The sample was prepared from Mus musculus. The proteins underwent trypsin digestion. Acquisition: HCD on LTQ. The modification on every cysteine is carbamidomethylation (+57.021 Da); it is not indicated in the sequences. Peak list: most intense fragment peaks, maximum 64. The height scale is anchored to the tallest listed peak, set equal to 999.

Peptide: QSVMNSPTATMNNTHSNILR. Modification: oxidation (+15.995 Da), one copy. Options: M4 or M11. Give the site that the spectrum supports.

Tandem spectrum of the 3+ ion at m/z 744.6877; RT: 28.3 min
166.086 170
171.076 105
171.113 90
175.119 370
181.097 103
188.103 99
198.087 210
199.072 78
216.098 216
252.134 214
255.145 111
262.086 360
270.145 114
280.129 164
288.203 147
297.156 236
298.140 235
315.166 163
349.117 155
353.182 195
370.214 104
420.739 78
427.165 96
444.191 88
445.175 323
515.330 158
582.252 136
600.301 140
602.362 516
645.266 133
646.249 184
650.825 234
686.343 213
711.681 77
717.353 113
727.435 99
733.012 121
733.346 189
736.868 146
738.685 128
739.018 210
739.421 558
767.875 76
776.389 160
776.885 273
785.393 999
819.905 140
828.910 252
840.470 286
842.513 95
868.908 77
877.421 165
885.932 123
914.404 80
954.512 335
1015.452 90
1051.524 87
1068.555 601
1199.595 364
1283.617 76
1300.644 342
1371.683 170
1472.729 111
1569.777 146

QSVM(ox)NSPTATMNNTHSNILR, modified at M4. Evidence: y14^2+ at 785.393, y10 at 1199.595 and y11 at 1300.644. Fits M4. Does not fit M11.

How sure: 0.99
Peak assignments:
175.119	y1
188.103	a2
198.087	b2-18
199.072	b2-17
216.098	b2
252.134	int(PTA-18)
262.086	int(M(ox)N)
270.145	int(PTA)
288.203	y2
297.156	b3-18
298.140	b3-17
315.166	b3
349.117	int(M(ox)NS)
370.214	y6^2+
420.739	y7^2+
444.191	b4-18
445.175	b4-17
515.330	y4
600.301	y10^2+
602.362	y5
645.266	b6-18
646.249	b6-17
650.825	y11^2+
686.343	y12^2+
736.868	y13^2+
738.685	precursor-18^3+
739.018	precursor-17^3+
739.421	y6
776.389	y14-18^2+
776.885	y14-17^2+
785.393	y14^2+
819.905	y15-18^2+
828.910	y15^2+
840.470	y7
877.421	y16-17^2+
885.932	y16^2+
914.404	b9-18
954.512	y8
1015.452	b10-18
1051.524	y9-17
1068.555	y9
1199.595	y10
1283.617	y11-17
1300.644	y11
1371.683	y12
1472.729	y13
1569.777	y14